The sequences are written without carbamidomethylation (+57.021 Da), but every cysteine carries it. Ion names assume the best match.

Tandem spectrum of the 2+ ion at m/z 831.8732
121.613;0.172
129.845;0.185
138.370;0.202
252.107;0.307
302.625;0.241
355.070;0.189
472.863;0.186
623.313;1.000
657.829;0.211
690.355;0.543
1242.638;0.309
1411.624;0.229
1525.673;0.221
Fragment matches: 623.313 (y5); 1411.624 (y13); 1525.673 (y14); 252.107 (b2)
Top candidate: HNEDVGTATDPSTYR
Confidence in the match: about even
Neutral mass: 1661.732 Da

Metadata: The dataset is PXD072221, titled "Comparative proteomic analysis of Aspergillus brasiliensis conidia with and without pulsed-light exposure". Species of origin: Aspergillus brasiliensis CBS 101740. The sample: strain: CBS 101740; material: conidia; treatment: pulsed light; dose: 1.24 J/cm2. The peptides come from proteins digested with trypsin. Spectra from Q Exactive HF.